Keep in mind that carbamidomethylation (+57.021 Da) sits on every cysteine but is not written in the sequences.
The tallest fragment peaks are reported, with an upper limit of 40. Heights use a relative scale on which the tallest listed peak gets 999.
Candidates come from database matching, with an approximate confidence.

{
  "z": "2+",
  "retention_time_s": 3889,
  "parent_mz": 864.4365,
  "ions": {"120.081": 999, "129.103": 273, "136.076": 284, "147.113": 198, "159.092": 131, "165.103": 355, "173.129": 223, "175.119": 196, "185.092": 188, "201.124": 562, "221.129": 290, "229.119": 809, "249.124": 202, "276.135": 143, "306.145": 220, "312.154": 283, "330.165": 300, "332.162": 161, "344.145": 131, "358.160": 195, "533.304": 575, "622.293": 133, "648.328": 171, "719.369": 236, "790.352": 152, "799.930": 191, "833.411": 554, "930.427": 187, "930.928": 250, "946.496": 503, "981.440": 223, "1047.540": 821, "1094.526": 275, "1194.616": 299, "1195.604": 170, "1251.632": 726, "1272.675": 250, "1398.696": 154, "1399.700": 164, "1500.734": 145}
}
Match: VETFGFTLNADGTSLR (confident)
PTMs: none
Monoisotopic mass: 1726.8526 Da
Bond coverage: 11 of 15
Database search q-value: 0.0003
Protein: Fascin (LOC116297236, A0A6P8I187)
Position in protein: 21-36
Specificity: one end was not made by the enzyme
Fragment annotation:
mz,ion
175.119,y1
533.304,y5
648.328,y6
719.369,y7
833.411,y8
946.496,y9
1047.540,y10
1194.616,y11
1251.632,y12
1398.696,y13
229.119,b2
330.165,b3
312.154,b3-H2O
201.124,a2
221.129,TF-CO internal
249.124,TF internal
306.145,TFG internal
120.081,immonium F
1399.700,y13+i

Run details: Taxon: Actinia fragacea. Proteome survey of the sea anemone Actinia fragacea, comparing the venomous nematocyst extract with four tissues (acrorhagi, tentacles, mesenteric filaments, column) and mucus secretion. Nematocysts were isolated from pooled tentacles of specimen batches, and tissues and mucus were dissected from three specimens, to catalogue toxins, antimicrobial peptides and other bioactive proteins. Sample conditions: extract: SDT buffer protein extract, trypsin digest. Protease used: trypsin. These are HCD spectra acquired on Q Exactive HF.